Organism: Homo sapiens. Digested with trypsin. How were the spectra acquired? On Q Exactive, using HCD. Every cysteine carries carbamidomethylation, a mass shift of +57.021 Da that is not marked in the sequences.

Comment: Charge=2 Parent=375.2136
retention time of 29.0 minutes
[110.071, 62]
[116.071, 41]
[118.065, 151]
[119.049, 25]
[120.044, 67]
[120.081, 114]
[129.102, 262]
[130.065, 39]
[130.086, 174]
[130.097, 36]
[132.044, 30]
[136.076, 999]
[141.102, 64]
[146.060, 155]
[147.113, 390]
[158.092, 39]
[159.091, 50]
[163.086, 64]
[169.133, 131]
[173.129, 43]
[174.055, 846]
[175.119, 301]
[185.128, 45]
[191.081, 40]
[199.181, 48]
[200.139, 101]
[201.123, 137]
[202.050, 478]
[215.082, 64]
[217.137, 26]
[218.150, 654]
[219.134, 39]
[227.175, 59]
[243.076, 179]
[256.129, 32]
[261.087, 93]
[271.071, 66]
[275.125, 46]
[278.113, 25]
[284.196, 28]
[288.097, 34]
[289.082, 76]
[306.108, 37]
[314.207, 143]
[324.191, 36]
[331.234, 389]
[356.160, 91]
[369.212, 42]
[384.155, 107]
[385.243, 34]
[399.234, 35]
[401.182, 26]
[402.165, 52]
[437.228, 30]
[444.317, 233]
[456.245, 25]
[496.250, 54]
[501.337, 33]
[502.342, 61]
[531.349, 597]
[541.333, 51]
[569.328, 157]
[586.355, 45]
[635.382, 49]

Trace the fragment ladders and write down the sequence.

The precursor sits at m/z 375.2136 with charge 2+, so the neutral mass is 748.413 Da.

y ions, from the C-terminus, starting at water plus a proton (19.018):
y1 147.113: +128.095 = K
y2 218.150: +71.037 = A
y3 331.234: +113.084 = L/I
y4 444.317: +113.083 = L/I
y5 531.349: +87.032 = S
What is left from the last y ion to MH+: 218.07 = a gap that could be A + M(+15.99), or M + S

Putting the steps together: <gap 218.07>SLLAK. This is not a full sequence. Each L may be isoleucine.

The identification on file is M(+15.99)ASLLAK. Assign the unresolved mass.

M(+15.99)A accounts for the 218.07 gap (calc. 218.073).
Whole peptide: calculated 748.415 Da, measured 748.413.

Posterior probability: 0.98
Marked peaks:
ion	m/z
y1-H2O+	129.102
y1-NH3+	130.086
y1+	147.113
y2-H2O+	200.139
y2-NH3+	201.123
y2+	218.150
a3+	278.113
b3-H2O+	288.097
b3+	306.108
y3-NH3+	314.207
y3+	331.234
internal ASLL	385.243
b4-H2O+	401.182
y4+	444.317
y5+	531.349